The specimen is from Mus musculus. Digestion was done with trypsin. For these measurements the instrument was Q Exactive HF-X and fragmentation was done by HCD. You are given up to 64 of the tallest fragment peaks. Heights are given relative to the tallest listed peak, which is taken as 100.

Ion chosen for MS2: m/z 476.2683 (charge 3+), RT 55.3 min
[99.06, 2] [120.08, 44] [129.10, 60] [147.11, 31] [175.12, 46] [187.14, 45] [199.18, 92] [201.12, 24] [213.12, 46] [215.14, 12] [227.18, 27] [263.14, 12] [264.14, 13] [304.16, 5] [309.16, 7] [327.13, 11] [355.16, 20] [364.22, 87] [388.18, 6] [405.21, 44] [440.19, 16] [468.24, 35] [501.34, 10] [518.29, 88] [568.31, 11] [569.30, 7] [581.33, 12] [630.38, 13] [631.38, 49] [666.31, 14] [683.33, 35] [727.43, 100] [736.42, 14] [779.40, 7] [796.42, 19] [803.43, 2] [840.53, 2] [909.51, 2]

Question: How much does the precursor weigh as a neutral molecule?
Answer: 1425.783 Da, from (m/z − 1.00728) × 3.

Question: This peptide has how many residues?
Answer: It contains 12 residues.

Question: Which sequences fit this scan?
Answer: DLKPDNILITER
ID confidence: 0.99

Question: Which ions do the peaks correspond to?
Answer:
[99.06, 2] [unknown] [120.08, 44] [unknown] [129.10, 60] [unknown] [147.11, 31] [unknown] [175.12, 46] [y1] [187.14, 45] [internal-IT-CO] [199.18, 92] [internal-IL-CO] [201.12, 24] [a2] [213.12, 46] [unknown] [215.14, 12] [internal-IT] [227.18, 27] [internal-IL] [263.14, 12] [unknown] [264.14, 13] [unknown] [304.16, 5] [y2] [309.16, 7] [unknown] [327.13, 11] [internal-PDN] [355.16, 20] [unknown] [364.22, 87] [y6-NH3 2+] [388.18, 6] [y3-NH3] [405.21, 44] [y3] [440.19, 16] [unknown] [468.24, 35] [unknown] [501.34, 10] [unknown] [518.29, 88] [y4] [568.31, 11] [unknown] [569.30, 7] [unknown] [581.33, 12] [unknown] [630.38, 13] [unknown] [631.38, 49] [y5] [666.31, 14] [b6-NH3] [683.33, 35] [b6] [727.43, 100] [y6-NH3] [736.42, 14] [unknown] [779.40, 7] [b7-NH3] [796.42, 19] [b7] [803.43, 2] [unknown] [840.53, 2] [unknown] [909.51, 2] [b8]

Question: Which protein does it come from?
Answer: Serine/threonine-protein kinase 35 (Stk35, Q80ZW0), residues 365 to 376.

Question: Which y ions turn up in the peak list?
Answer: y1, y2, y3, y4 and y5.